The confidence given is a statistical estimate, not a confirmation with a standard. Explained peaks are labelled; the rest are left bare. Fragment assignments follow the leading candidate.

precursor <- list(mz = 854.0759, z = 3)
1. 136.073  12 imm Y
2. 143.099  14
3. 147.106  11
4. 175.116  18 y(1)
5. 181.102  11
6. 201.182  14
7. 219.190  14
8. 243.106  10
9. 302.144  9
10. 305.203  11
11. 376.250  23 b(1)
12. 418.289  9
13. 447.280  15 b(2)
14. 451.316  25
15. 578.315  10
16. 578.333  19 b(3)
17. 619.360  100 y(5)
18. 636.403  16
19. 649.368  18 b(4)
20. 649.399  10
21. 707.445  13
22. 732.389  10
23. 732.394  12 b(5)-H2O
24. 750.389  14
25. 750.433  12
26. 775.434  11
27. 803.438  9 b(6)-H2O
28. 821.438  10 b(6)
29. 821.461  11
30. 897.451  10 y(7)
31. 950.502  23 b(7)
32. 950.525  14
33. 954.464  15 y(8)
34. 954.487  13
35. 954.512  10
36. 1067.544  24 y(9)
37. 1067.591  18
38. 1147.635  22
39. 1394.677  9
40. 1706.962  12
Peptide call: [iTRAQ8plex]-AAMATAEVDDDVLGYDPTVFR, probability 0.99
Calculated monoisotopic mass: 2559.2470 Da
Mass error: -16.0 ppm
Explained intensity: 48%
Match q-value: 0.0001

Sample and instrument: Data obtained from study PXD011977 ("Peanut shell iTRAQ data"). The sample derives from Arachis hypogaea. Sample conditions: run type: fraction series; material: shell; extract: high-pH reversed-phase peptide fraction; itraq channels: mixed treatment conditions. The peptides result from digestion with trypsin. MS instrument: TripleTOF 5600.